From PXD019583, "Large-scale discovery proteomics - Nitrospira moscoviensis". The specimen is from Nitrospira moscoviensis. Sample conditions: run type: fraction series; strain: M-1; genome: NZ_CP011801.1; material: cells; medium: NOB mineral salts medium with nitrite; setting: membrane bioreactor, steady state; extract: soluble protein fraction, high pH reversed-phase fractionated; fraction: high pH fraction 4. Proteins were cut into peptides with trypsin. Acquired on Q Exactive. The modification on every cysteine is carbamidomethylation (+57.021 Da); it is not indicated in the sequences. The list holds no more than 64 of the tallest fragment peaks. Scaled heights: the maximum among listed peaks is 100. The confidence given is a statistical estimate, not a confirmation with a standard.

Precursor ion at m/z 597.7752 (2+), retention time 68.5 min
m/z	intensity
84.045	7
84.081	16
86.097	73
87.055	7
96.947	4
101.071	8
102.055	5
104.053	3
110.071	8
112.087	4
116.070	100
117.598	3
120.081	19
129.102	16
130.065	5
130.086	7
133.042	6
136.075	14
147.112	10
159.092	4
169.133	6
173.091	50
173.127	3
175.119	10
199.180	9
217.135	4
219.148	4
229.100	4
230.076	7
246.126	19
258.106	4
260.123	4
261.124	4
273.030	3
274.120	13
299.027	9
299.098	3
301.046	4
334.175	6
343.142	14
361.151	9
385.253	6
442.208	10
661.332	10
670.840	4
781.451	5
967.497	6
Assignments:
86.10 → imm. L/I
87.06 → imm. N
116.07 → y1
120.08 → imm. F
133.04 → a1
173.09 → y2
230.08 → internal-ND
246.13 → a2
260.12 → y3
274.12 → b2
334.18 → internal-SVF
343.14 → b3-H2O
361.15 → b3
442.21 → b4-H2O
What it could be: {"CLSVFVNDSGP": 0.99}
PTMs: only the fixed ones; Molecular formula: C51H79N13O18S; Precursor mass error: -2.4 ppm; Share of listed intensity explained: 61%; Cleavages seen: 5 of 10; Stretches of unproven order: C1-L2, V4-D8